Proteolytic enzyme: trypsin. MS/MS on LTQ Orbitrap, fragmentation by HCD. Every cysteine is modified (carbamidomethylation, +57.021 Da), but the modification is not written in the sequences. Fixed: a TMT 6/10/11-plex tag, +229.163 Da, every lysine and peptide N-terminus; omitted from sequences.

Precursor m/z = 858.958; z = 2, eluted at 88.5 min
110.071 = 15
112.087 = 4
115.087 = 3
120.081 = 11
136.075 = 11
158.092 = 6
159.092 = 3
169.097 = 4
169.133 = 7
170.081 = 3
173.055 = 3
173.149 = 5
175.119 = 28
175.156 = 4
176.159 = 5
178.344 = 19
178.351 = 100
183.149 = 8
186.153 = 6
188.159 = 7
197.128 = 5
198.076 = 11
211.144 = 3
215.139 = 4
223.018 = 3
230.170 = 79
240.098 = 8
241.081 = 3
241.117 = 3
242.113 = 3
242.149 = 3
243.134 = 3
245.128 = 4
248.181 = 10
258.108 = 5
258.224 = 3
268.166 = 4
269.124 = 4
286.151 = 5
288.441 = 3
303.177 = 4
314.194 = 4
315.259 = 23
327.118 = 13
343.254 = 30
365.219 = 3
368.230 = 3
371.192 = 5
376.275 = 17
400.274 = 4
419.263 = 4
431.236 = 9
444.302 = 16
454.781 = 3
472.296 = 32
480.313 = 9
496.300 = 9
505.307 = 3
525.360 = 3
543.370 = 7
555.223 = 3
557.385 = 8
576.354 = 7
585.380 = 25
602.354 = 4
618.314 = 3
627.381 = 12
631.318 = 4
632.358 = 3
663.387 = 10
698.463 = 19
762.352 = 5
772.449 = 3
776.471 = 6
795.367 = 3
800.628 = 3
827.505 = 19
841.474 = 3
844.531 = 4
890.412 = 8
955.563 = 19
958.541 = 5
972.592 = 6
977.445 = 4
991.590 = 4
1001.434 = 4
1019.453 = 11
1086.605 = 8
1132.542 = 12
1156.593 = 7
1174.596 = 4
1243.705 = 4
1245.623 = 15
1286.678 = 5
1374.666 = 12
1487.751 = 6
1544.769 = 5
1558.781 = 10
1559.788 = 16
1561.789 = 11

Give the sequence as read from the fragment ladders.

The precursor's neutral mass is 1715.901 Da, given m/z 858.958 and charge 2+.

y ladder from the C-terminus, baseline water + proton = 19.018:
y1 175.119: +156.101 = R
y2 303.177: +128.058 = Q
y3 431.236: +128.059 = Q
y5 631.318: +200.082 = maybe A + E; order not shown
y6 762.352: +131.034 = M
y7 890.412: +128.060 = Q
y8 1019.453: +129.041 = E
y9 1132.542: +113.089 = L/I
y10 1245.623: +113.081 = L/I
y11 1374.666: +129.043 = E
Delta mass, final y ion to intact peptide (MH+): 342.24 = L/I with the terminal +229.16

Here is the b series, read from the N-terminus and starting from a proton (1.007):
b1 343.254: +342.247 = L/I with the terminal +229.16
b2 472.296: +129.042 = E
b3 585.380: +113.084 = L/I
b4 698.463: +113.083 = L/I
b5 827.505: +129.042 = E
b6 955.563: +128.058 = Q
b7 1086.605: +131.042 = M
b9 1286.678: +200.073 = maybe A + E; order not shown
MH+ minus water minus the last b ion: 412.22 = a gap, not read here

Putting the steps together: LELLEQM{200.073}QQR. This is not a full sequence. Mass does not tell L from I, so L stands for either.

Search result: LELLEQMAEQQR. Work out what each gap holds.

Gap 200.073 -> AE (200.080)
Peptide mass: 1715.908 Da (calculated).

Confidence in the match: secure, 99%
Fragment annotation: {"intact tag": 230.170, "b2": 472.296, "b1": 343.254, "y1": 175.119, "b3": 585.380, "a1": 315.259, "b4": 698.463, "b6": 955.563, "b5": 827.505, "a2": 444.302, "y10": 1245.623, "y11": 1374.666, "y9": 1132.542, "y8": 1019.453, "y3": 431.236, "a3": 557.385, "b7": 1086.605, "y7": 890.412, "y1-NH3": 158.092, "y6": 762.352, "b9": 1286.678, "y2-NH3": 286.151, "LEQ internal": 371.192, "y5": 631.318, "y2": 303.177, "R-NH3 immonium": 112.087}